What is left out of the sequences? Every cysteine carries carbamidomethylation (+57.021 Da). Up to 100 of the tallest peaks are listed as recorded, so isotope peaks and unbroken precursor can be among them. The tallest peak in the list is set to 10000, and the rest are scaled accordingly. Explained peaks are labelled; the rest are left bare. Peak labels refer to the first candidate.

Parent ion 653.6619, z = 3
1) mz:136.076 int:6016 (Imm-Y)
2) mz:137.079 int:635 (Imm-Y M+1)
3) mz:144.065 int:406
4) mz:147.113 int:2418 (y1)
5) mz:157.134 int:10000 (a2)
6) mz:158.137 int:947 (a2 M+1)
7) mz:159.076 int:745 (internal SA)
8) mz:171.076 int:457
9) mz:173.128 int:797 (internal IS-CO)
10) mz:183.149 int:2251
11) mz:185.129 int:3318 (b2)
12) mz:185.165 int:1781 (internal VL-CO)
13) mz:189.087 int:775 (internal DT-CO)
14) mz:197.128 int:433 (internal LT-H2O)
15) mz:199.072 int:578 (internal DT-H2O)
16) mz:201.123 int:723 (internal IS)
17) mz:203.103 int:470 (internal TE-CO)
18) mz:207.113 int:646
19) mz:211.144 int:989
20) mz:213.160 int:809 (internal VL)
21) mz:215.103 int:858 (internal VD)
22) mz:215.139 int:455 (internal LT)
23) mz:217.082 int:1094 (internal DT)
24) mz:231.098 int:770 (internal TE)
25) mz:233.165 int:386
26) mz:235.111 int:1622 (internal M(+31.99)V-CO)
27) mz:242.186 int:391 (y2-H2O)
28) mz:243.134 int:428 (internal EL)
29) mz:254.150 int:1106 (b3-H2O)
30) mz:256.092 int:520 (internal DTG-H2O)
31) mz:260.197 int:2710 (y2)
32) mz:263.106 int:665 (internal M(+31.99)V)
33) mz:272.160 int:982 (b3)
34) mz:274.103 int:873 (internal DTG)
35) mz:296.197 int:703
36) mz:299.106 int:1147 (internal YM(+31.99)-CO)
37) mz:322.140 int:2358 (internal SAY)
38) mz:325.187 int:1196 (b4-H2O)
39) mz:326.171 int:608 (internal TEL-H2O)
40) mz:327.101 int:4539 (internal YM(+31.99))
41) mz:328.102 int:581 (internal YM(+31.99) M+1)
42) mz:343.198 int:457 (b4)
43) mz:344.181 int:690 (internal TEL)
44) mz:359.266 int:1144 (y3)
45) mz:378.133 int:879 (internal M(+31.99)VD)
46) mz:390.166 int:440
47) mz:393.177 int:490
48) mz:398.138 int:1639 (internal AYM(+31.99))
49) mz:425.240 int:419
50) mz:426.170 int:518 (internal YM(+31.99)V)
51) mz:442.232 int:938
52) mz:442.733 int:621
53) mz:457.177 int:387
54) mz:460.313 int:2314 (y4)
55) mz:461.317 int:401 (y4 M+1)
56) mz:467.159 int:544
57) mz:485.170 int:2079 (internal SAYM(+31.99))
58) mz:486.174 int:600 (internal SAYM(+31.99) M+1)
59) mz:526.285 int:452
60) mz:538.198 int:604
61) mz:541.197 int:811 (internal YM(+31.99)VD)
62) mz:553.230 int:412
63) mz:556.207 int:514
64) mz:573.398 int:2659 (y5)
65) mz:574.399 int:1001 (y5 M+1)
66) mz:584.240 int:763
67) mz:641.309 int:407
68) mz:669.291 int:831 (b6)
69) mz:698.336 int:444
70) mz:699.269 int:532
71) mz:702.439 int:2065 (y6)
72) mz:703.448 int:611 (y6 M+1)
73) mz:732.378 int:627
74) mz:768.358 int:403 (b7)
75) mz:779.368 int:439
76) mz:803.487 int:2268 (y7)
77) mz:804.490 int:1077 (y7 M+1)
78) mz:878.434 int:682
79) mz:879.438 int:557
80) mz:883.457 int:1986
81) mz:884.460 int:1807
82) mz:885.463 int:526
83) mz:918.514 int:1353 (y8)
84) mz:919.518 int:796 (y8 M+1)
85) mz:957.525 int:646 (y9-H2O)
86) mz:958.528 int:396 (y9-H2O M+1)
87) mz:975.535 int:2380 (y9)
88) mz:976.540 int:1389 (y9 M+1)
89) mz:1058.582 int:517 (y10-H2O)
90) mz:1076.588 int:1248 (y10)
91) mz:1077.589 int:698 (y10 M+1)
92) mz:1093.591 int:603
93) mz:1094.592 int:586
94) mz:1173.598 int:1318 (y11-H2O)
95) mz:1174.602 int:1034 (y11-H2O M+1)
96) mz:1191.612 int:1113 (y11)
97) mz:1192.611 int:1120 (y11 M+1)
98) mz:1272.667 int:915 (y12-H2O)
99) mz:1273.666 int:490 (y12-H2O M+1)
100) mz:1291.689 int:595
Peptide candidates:
* AISAYM(+31.99)VDTGDTELTVLK, 0.85
* none of these, 0.15
Chemical formula: C84H139N19O32S; Calculated monoisotopic mass: 1957.9554 Da; From protein: Prepilin-type N-terminal cleavage/methylation domain-containing protein (Cthe_1104, A3DEF7); Protein's organism: Acetivibrio thermocellus; Measured neutral mass: 1957.964 Da; Order taken from the database: A1-I2, Y5-M6

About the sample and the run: enzyme=trypsin. Fragmentation by HCD; spectra measured on Q Exactive.